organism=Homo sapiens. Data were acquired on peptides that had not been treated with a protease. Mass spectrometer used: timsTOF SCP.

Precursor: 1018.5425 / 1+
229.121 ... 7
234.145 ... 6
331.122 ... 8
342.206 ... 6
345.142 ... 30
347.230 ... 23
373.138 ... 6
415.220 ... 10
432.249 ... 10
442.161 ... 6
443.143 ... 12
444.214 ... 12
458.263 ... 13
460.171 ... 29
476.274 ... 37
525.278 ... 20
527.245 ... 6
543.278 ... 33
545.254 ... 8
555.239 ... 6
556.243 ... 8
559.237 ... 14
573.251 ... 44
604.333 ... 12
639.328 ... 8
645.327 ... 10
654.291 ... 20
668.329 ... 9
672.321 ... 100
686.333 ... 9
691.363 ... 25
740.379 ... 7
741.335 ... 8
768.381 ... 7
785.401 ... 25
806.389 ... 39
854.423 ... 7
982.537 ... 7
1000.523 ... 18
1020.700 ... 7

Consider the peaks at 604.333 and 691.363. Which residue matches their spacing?
Difference 87.030, in line with serine (S) (residue mass 87.032).

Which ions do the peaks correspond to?
234.15,y2 +SK
347.23,y3 +L
476.27,y4 +E
604.33,y5 +Q
691.36,y6 +S
806.39,y7 +D
415.22,b4
543.28,b5 +Q
672.32,b6 +E
785.40,b7 +L
458.26,y4-H2O
768.38,b7-NH3
854.42,b8-H2O
1000.52,parent-H2O
229.12,internal ID
331.12,internal DSQ
345.14,internal SQE
444.21,internal IDSQ
460.17,internal DSQE

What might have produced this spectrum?
VIDSQELSK
Probability correct: 0.99

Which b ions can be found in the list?
b4, b5, b6 and b7.

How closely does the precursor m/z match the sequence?
The error is +1.0 ppm, given a calculated m/z of 1018.5415.

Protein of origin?
Osteopontin (SPP1, P10451), residues 260 to 268.

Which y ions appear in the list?
y2, y3, y4, y5, y6 and y7.